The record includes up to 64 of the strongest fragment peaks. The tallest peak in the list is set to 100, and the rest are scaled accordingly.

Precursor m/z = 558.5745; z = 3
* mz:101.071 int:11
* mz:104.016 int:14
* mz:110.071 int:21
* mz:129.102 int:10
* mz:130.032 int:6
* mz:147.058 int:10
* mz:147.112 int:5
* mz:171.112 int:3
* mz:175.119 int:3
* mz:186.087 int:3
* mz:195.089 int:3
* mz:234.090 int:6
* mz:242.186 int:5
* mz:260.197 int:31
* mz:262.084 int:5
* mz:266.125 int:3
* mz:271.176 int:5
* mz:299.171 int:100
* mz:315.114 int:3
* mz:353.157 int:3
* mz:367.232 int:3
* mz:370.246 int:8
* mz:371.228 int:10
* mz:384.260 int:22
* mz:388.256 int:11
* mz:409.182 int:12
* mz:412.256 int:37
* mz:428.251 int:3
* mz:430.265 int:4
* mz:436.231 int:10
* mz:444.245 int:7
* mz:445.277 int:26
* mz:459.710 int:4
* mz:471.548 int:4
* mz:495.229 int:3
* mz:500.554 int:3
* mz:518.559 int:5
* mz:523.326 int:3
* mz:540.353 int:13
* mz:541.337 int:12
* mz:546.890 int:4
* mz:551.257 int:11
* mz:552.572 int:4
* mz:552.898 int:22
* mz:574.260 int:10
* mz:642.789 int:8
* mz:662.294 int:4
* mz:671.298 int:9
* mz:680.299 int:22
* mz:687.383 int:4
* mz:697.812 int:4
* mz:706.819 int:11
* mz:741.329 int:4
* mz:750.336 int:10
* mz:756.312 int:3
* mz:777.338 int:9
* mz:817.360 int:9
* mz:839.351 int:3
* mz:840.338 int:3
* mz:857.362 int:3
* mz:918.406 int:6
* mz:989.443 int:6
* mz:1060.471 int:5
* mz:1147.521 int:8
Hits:
- C[Propionamide]SAGHSAATHEDFNR, 90%
Mods: propionamide on C1
Calculated mass: 1672.7012 Da
Mass error: +0.3 ppm
Share of listed intensity explained: 39%
Source protein: N-acetylglucosamine-6-phosphate deacetylase (Amuc_0948, B2UQP5)
Residues: 190-204
Taxon: Akkermansia muciniphila
Measured neutral mass: 1672.702 Da
Residues the ladder does not order: S6-A7, F13-N14
Peak identities: 552.898 is precursor-NH3^3, 680.299 is y5, 110.071 is immonium H, 409.182 is y6^2, 706.819 is y13^2, 551.257 is y4, 147.058 is a1, 750.336 is y14^2, 436.231 is y3, 574.260 is y10^2, 817.360 is y6, 671.298 is y12^2, 1147.521 is y10, 642.789 is y11^2, 989.443 is y8, 918.406 is y7, 234.090 is a2, 262.084 is b2, 459.710 is y7^2, 741.329 is y14-H2O^2, 662.294 is y5-H2O, 552.572 is precursor-H2O^3, 697.812 is y13-H2O^2, 471.548 is y13^3, 857.362 is b9, 353.157 is internal SAGH, 839.351 is b9-H2O, 315.114 is b3-H2O, 495.229 is y8^2, 175.119 is y1, 756.312 is b8, 266.125 is internal AGH

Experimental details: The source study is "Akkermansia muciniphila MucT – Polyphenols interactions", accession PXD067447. Sample organism: Akkermansia muciniphila ATCC BAA-835. Sample conditions: strain: MucT (ATCC BAA-835); material: cells; medium: basal medium; treatment: vehicle control; time: 12 h. Proteolysis was carried out with trypsin. Setup: Orbitrap Exploris 480, HCD.